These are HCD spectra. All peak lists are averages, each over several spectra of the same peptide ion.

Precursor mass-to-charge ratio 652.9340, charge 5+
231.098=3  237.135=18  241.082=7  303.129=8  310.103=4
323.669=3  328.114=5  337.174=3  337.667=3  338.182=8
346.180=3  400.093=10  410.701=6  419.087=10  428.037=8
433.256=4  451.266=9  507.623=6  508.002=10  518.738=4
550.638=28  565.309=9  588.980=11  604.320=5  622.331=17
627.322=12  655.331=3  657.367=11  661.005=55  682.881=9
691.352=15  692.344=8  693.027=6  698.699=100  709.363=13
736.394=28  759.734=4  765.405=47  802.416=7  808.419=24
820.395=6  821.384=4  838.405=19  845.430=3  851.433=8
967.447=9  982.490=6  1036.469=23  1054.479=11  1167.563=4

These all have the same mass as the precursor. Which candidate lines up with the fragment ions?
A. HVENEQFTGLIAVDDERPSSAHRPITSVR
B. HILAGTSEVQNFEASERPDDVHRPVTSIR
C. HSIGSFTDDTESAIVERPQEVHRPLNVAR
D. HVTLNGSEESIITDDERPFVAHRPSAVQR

It is D, HVTLNGSEESIITDDERPFVAHRPSAVQR. Matched b and y ion counts: 2 for A, 2 for B, 1 for C and 23 for D.

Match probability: 0.99
Peaks accounted for:
ion	m/z
b2	237.14
b3	338.18
b7-H2O++	346.18
b8-H2O++	410.70
b4-H2O	433.26
b4	451.27
y13+++	507.62
b10-H2O++	518.74
y14+++	550.64
b5	565.31
y15+++	588.98
b6-H2O	604.32
b6	622.33
y16+++	627.32
y6	657.37
y17+++	661.01
y12++	682.88
b13++	691.35
y18+++	698.70
b7	709.36
y19+++	736.39
y20+++	765.41
y21+++	808.42
b8-H2O	820.40
b8-NH3	821.38
b8	838.41
y22+++	851.43
b9	967.45
y17-NH3++	982.49
b10-H2O	1036.47
b10	1054.48
b11	1167.56